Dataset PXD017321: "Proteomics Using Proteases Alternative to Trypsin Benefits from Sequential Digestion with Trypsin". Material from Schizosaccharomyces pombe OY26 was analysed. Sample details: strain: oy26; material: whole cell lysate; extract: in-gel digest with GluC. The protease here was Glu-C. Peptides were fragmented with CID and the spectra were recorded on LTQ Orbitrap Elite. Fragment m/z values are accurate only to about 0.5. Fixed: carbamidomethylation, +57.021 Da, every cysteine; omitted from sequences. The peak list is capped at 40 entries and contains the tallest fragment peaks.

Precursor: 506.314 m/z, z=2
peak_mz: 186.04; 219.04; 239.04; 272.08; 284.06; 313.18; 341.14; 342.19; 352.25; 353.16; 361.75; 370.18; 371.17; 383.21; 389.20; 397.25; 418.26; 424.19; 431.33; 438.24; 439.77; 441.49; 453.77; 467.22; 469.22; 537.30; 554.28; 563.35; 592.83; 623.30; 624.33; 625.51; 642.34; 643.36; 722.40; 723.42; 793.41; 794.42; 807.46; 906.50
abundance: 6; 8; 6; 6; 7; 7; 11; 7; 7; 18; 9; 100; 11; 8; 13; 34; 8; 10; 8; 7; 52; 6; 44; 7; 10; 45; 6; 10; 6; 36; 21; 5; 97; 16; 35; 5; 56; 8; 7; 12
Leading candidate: GKALPGVVALS
Confidence: 0.99
Not ruled out: none in contention
Modifications: none
Elemental formula: C46H82N12O13
Calculated mass: 1010.6124 Da
Taxon: Schizosaccharomyces pombe
Observed mass: 1010.613 Da
Cleavage: one end was not made by the enzyme
Residues whose order the peaks leave open: G1-K2, A3-L4, G6-V7
Ions assigned:
b2: 186.04
y2: 219.04
b3-H2O: 239.04
y3-H2O: 272.08
b4-H2O: 352.25
b4-NH3: 353.16
b8^2+: 361.75
b4: 370.18
y4: 389.20
b9^2+: 397.25
b10^2+: 453.77
b5: 467.22
b7: 623.30
y7: 642.34
y7 M+1: 643.36
b8: 722.40
b8 M+1: 723.42
b9: 793.41
b9 M+1: 794.42
b10: 906.50